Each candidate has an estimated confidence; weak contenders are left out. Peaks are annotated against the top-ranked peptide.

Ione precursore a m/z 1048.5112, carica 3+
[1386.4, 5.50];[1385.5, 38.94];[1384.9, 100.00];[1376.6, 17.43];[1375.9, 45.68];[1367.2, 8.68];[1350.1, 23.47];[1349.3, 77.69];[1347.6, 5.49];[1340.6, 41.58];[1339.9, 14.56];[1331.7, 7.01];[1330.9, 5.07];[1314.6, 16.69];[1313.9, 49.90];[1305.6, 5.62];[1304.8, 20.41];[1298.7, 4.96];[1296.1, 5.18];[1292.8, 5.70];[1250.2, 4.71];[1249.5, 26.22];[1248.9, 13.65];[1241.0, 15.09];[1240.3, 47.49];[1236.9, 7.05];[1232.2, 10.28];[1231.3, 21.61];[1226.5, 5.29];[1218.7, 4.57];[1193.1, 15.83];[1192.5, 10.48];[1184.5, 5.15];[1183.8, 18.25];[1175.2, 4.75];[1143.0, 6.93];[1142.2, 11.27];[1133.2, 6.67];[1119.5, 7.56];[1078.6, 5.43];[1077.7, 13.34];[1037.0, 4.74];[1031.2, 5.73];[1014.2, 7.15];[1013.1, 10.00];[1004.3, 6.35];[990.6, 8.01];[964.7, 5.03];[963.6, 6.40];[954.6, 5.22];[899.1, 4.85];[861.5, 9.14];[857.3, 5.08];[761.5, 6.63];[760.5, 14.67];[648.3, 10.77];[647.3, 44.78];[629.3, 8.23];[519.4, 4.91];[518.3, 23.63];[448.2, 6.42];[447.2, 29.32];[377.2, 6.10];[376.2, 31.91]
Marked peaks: y1 376.2, y2 447.2, y3 518.3, y4 647.3, y5 760.5, y6 861.5, y7 990.6, y8 1119.5, y9 1218.7, y10 1347.6, b15++ 899.1, b16++ 963.6, b17++ 1013.1, b18++ 1077.7, b19++ 1142.2, b20++ 1192.5, b21++ 1249.5, b22++ 1313.9, b23++ 1349.3, b24++ 1384.9, y4-H2O 629.3, b16-H2O++ 954.6, b21-H2O++ 1240.3, b22-H2O++ 1304.8, b24-H2O++ 1375.9, y1 isotope 377.2, y2 isotope 448.2, y3 isotope 519.4, y4 isotope 648.3, y5 isotope 761.5
Best hit: SFPSYYTSHVQEEQIEVEETIEAAK(tmt) - fairly high, 90%
Modifications: a TMT 6/10/11-plex tag on K25
Precursor mass error: -2.2 ppm
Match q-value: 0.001
Protein match: Neurofilament light polypeptide (NEFL, P07196)
Location: 438-462
Neutral mass: 3142.512 Da
Stretches of unproven order: S1-I15

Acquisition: The material is from Homo sapiens. Protease: trypsin. Fragmentation: CID; instrument: Orbitrap Fusion. Fragments were measured at unit resolution, so match them within 0.5 m/z.